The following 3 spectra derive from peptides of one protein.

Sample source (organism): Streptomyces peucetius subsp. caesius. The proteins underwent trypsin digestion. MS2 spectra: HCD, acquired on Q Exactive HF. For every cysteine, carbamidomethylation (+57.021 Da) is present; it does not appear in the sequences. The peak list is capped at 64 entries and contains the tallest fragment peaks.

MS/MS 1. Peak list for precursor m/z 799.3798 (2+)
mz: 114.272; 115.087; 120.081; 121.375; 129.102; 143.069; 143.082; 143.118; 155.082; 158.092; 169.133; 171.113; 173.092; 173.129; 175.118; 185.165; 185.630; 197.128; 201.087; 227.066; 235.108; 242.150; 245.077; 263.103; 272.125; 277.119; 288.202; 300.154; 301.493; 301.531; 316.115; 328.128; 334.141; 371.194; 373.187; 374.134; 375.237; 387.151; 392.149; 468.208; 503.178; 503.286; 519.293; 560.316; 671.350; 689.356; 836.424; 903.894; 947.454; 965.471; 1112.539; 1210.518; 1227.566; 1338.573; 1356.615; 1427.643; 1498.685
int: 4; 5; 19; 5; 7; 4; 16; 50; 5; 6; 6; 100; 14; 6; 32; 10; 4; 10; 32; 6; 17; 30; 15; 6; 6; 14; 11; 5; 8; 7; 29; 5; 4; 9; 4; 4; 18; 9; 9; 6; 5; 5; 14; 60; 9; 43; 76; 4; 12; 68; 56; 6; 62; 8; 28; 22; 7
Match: VAAEDFEFEGQSIR, 0.99
Assigned peaks: 115.09: int. AA-CO | 120.08: Imm-F | 143.08: int. AA | 143.12: a2 | 158.09: y1-NH3 | 171.11: b2 | 173.09: int. AE-CO | 175.12: y1 | 201.09: int. AE | 227.07: int. ED-H2O | 235.11: int. DF-CO | 242.15: b3 | 245.08: int. ED | 263.10: int. DF | 272.13: int. AAE | 277.12: int. FE | 288.20: y2 | 316.12: int. AED | 334.14: int. FEG | 371.19: b4 | 374.13: int. EDF-H2O | 375.24: y3 | 387.15: int. AAED | 392.15: int. EDF | 468.21: b5-H2O | 503.29: y4 | 560.32: y5 | 671.35: y6-H2O | 689.36: y6 | 836.42: y7 | 947.45: y8-H2O | 965.47: y8 | 1112.54: y9 | 1210.52: y10-NH3 | 1227.57: y10 | 1356.62: y11 | 1427.64: y12 | 1498.69: y13

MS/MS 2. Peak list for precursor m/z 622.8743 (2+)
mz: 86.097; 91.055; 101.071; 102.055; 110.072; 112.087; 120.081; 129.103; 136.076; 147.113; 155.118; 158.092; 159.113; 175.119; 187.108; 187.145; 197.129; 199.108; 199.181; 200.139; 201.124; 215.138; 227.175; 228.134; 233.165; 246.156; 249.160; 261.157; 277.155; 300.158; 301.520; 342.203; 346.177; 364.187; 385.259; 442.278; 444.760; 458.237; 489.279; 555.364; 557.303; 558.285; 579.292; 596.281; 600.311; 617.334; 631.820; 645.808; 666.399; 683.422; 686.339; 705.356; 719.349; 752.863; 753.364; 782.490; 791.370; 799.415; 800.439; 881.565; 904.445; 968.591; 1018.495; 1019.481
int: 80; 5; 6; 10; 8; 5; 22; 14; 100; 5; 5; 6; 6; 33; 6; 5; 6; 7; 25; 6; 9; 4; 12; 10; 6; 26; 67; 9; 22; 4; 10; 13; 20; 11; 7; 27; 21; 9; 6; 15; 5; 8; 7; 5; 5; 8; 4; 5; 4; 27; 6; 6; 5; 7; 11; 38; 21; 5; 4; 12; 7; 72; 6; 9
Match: YLSVVQIGPIR, 0.99
Assigned peaks: 86.10: Imm-L/I | 101.07: Imm-Q | 112.09: Imm-R-NH3 | 136.08: Imm-Y | 158.09: y1-NH3 | 159.11: int. SV-CO | 175.12: y1 | 187.11: int. SV | 200.14: int. VQ-CO | 201.12: int. LS | 228.13: int. VQ | 249.16: a2 | 277.16: b2 | 346.18: b3-H2O | 364.19: b3 | 385.26: y3 | 442.28: y4 | 555.36: y5 | 666.40: y6-NH3 | 683.42: y6 | 782.49: y7 | 881.57: y8 | 968.59: y9
Looks chimeric with: RAGCLFIADEIQSGLGR/3 at m/z 621.66, with 489.28: y5 | 558.29: b5 | 617.33: y6 | 705.36: b6

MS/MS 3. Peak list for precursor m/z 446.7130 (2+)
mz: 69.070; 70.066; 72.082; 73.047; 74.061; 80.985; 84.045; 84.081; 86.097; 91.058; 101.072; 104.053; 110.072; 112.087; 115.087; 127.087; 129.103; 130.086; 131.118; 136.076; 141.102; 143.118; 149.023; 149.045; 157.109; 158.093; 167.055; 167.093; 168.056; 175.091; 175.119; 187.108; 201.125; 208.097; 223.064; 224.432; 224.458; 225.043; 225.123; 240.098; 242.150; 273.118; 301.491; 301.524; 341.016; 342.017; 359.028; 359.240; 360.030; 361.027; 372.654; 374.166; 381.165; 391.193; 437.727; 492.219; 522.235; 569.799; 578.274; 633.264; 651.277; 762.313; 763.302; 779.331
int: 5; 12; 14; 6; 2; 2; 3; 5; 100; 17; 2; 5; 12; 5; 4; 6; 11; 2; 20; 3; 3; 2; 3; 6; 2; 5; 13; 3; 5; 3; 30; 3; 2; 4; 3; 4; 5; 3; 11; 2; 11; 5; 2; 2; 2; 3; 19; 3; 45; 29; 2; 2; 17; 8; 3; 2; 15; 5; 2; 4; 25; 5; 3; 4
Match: IQEMTDR, 0.99
Assigned peaks: 74.06: Imm-T | 84.05: Imm-E-H2O | 86.10: Imm-L/I | 101.07: Imm-Q | 104.05: Imm-M | 112.09: Imm-R-NH3 | 157.11: y1-H2O | 158.09: y1-NH3 | 175.12: y1 | 225.12: b2-NH3 | 242.15: b2 | 273.12: y2-NH3 | 374.17: y3-NH3 | 381.17: y6-H2O^2 | 391.19: y3 | 522.24: y4 | 633.26: y5-H2O | 651.28: y5 | 762.31: y6-NH3 | 779.33: y6

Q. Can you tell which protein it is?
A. Putative cytochrome P450 (cyp0879, Q70AS1).

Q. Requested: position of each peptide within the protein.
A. IQEMTDR (128-134), YLSVVQIGPIR (286-296), VAAEDFEFEGQSIR (297-310).

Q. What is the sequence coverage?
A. Covered: 32 of 405 residues = 8%.